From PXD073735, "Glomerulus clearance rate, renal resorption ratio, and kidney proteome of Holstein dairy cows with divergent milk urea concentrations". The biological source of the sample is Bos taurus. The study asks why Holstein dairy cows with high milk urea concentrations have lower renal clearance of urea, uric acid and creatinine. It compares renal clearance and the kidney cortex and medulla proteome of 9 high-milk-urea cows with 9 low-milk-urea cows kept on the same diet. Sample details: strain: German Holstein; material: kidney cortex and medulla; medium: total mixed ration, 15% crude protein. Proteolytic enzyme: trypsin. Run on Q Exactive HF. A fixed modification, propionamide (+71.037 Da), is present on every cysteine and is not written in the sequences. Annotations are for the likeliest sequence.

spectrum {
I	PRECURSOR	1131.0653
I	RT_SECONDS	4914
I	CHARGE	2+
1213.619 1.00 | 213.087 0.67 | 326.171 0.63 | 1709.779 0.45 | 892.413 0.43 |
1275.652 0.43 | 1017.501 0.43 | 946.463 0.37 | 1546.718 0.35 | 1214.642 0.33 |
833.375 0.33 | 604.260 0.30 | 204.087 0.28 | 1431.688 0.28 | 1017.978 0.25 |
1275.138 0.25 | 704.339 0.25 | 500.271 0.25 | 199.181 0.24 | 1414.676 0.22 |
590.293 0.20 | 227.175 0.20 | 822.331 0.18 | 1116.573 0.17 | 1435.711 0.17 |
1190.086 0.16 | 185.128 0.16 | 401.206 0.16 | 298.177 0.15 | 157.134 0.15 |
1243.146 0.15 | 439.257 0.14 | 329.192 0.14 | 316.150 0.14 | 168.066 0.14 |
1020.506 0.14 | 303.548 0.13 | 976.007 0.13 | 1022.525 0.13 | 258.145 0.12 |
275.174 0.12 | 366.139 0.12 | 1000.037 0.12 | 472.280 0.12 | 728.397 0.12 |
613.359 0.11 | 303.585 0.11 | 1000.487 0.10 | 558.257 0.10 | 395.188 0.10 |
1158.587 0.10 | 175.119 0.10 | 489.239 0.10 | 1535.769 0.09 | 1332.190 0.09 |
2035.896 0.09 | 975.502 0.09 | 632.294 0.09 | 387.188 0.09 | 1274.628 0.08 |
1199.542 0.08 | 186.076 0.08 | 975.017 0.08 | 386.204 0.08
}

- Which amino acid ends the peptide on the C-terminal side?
  Lysine, K.

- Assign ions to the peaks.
  275.174 [y2]; 590.293 [y4]; 704.339 [y5]; 833.375 [y6]; 946.463 [y7]; 1017.501 [y8]; 1116.573 [y9]; 1213.619 [y10]; 1431.688 [y11]; 1546.718 [y12]; 1709.779 [y13]; 1017.978 [y16²⁺]; 227.175 [b2]; 439.257 [b4]; 258.145 [y2-NH3]; 386.204 [y3-H2O]; 387.188 [y3-NH3]; 1414.676 [y11-NH3]; 199.181 [a2]; 157.134 [int. AL-CO]; 185.128 [int. AL]; 213.087 [int. PD]; 326.171 [int. LPD]; 604.260 [int. PDIYD]; 822.331 [int. PDIYDW(diox)]

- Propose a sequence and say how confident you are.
  LLPDIYDW(diox)PVALENWEQK
Conf.: strong, 90%